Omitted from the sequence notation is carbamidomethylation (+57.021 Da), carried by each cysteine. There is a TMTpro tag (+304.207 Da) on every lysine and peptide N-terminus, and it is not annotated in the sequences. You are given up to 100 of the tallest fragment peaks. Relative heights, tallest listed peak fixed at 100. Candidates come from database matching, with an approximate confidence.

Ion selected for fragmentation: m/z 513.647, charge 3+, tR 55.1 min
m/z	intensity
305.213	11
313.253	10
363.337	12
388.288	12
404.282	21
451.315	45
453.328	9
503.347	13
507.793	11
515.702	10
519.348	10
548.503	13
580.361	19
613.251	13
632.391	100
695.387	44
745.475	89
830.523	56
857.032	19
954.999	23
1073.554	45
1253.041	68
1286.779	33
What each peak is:
| m/z | ion |
|---|---|
| 451.315 | y(1) +K |
| 580.361 | y(2) +E |
| 695.387 | y(3) +D |
| 404.282 | b(1) +V |
| 503.347 | b(2) +V |
| 632.391 | b(3) +E |
| 745.475 | b(4) +I |
| 305.213 | intact tag |
Best match: VVEIVDEK
Posterior probability: 99%
Mods: only the fixed ones | Molecular formula: C57[13C]14H121N11[15N]4O21 | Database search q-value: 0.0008 | Protein match: La-related protein 1 (LARP1, Q6PKG0) | Organism: Homo sapiens | Order not shown by the fragments: none

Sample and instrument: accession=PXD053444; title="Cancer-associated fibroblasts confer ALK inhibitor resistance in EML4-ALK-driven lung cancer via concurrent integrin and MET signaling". The sample comes from Homo sapiens. The peptides result from digestion with trypsin. Instrument for these spectra: Q Exactive.